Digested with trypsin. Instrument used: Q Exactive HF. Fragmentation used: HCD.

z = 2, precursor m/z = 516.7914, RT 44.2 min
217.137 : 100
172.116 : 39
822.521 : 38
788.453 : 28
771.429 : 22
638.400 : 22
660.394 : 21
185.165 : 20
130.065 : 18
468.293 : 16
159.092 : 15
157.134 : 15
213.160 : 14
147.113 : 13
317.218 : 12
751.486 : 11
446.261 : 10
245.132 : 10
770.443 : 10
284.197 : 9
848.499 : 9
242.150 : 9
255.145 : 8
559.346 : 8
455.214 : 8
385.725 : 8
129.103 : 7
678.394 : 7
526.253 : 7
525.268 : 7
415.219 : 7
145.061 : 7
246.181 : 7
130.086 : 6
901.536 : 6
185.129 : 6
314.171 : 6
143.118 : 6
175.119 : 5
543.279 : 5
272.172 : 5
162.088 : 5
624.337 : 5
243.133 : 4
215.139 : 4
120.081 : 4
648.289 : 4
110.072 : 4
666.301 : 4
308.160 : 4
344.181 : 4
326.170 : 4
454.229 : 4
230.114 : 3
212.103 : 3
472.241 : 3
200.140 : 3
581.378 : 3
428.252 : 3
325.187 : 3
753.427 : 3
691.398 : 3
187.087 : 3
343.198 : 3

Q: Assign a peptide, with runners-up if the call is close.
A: {"MIQTLEAVK": "99%"}

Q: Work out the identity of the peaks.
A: 217.14 -> a2; 788.45 -> y7; 771.43 -> y7-NH3; 660.39 -> y6; 147.11 -> y1; 317.22 -> y3; 446.26 -> y4; 245.13 -> b2; 770.44 -> y7-H2O; 559.35 -> y5; 385.73 -> y7-H2O++; 129.10 -> y1-H2O; 415.22 -> int. TLEA; 246.18 -> y2; 130.09 -> y1-NH3; 901.54 -> y8; 314.17 -> int. LEA; 344.18 -> int. TLE; 326.17 -> int. TLE-H2O; 472.24 -> int. QTLE; 428.25 -> y4-H2O; 325.19 -> int. IQT-H2O; 343.20 -> int. IQT